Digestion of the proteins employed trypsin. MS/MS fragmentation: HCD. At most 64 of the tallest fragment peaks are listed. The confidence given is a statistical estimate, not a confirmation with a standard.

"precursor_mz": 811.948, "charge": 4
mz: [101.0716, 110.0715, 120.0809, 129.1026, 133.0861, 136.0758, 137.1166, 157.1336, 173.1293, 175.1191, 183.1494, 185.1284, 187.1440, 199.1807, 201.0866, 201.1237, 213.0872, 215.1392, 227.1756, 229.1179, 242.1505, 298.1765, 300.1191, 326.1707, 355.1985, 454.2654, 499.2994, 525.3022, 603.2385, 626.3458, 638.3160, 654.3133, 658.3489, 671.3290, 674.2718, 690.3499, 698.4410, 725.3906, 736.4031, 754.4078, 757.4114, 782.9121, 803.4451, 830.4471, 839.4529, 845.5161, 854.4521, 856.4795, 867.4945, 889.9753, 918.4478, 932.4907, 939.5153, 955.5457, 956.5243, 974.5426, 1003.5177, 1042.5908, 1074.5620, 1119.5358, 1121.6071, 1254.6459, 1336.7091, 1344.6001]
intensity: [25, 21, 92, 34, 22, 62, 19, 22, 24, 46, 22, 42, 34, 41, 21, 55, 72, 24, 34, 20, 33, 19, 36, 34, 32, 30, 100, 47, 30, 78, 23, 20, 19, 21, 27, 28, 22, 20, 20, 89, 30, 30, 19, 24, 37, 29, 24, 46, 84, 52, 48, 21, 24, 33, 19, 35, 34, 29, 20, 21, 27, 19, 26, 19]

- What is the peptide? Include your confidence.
  1. IAEDKTVVVSPDIVTIDLNTFEFAKPVQR	0.99

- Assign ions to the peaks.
  101.07  imm. Q
120.08  imm. F
157.13  a2
175.12  y1
185.13  b2
300.12  internal SPD
326.17  internal PDI
499.30  y4
658.35  b6
725.39  y12(2+)
757.41  b7
782.91  y13(2+)
830.45  y14-18(2+)
839.45  y14(2+)
856.48  b8
889.98  y15(2+)
939.52  y16(2+)
955.55  b9
956.52  y8-18
974.54  y8
1042.59  b10
1121.61  y9
1254.65  b12
1336.71  y11

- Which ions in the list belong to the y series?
  y1, y4, y8, y9, y11, y12, y13, y14, y15 and y16.